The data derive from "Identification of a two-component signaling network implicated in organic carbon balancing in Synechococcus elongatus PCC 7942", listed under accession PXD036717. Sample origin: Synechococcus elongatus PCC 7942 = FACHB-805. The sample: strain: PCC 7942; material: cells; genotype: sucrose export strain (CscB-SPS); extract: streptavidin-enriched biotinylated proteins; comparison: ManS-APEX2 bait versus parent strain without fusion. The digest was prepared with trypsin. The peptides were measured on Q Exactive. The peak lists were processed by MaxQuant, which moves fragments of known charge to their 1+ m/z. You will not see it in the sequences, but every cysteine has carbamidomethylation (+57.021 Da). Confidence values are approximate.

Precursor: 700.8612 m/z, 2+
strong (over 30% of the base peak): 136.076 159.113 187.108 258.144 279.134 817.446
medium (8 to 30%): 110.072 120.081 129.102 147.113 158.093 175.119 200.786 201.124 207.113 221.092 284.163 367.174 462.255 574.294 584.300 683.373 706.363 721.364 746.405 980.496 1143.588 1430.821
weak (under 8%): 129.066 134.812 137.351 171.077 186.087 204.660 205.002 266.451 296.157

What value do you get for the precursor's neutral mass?
1399.708 Da, the result of (m/z minus 1.00728) times 2.

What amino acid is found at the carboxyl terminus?
Lysine (K)

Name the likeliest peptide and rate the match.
{"SVAYYAGQVDLSK": "90%"}

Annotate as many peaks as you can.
{"y1": 147.113, "y4": 462.255, "y7": 746.405, "y8": 817.446, "y9": 980.496, "y10": 1143.588, "b2": 187.108, "b3": 258.144, "y1-H2O": 129.102, "a2": 159.113, "int. AG": 129.066, "int. GQ-CO": 158.093, "int. GQ": 186.087, "int. LS": 201.124, "immonium Y": 136.076}